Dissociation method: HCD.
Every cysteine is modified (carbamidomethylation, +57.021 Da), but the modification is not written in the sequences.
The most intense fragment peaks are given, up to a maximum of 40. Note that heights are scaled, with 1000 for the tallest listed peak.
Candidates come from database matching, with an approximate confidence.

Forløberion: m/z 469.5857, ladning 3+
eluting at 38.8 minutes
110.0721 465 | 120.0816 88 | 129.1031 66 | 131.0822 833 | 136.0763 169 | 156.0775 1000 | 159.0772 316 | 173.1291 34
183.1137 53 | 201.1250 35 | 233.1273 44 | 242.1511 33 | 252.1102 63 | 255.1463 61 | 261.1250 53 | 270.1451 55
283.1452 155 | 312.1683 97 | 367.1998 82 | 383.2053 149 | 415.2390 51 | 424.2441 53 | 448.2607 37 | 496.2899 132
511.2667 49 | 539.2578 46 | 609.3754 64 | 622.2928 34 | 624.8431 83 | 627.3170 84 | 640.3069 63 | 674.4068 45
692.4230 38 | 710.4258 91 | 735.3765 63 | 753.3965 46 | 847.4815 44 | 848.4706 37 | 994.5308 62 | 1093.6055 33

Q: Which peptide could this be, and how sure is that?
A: SASSLNHTILAGVH
Certainty: very high, 99%

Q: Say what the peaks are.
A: 110.0721 = Imm-H, 131.0822 = a2, 156.0775 = y1, 159.0772 = b2, 173.1291 = int(SL-CO), 183.1137 = int(SL-H2O), 201.1250 = int(SL), 242.1511 = int(LAG), 252.1102 = int(NH), 255.1463 = y2, 312.1683 = y3, 383.2053 = y4, 415.2390 = y8-H2O 2+, 424.2441 = y8 2+, 496.2899 = y5, 609.3754 = y6, 624.8431 = y12 2+, 710.4258 = y7, 847.4815 = y8

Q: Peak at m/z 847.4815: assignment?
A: m/z 847.4815: y8, the last 8 residues (HTILAGVH), charge 1+.

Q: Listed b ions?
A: b2.